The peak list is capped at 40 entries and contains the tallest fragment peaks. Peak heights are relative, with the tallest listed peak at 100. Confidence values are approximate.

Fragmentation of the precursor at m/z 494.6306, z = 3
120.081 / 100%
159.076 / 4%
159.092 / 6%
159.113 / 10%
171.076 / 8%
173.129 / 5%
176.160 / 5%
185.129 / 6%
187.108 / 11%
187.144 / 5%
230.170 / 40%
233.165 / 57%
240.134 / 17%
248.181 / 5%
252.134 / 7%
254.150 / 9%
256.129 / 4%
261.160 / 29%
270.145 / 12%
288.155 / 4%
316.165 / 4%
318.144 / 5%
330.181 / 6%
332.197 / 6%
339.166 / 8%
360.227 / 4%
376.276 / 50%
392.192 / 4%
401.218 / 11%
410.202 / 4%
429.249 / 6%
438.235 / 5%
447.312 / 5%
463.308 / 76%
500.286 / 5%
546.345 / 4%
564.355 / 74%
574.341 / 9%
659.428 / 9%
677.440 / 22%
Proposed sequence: FLASVSTVLTSK(+229.16)
Assignment confidence: 50%
Other contenders: FIASVSTVLTSK(+229.16) (50%)
Observed mass: 1480.870 Da
Explained peaks, assuming the first:
376.276,y1
463.308,y2
564.355,y3
677.440,y4
261.160,b2
332.197,b3
546.345,y3-H2O
659.428,y4-H2O
401.218,b4-H2O
500.286,b5-H2O
233.165,a2
159.076,int AS
159.113,int SV-CO
185.129,int LA
187.108,int SV
270.145,int VST-H2O
288.155,int VST
120.081,Imm-F
230.170,intact tag

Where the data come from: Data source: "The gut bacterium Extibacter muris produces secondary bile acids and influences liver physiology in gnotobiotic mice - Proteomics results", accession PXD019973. The sample derives from Mus musculus. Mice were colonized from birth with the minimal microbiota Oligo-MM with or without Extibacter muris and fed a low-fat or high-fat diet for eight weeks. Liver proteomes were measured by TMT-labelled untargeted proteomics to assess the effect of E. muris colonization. Conditions of this sample: material: liver. Protein cleavage by trypsin. The spectra were recorded on Q Exactive HF.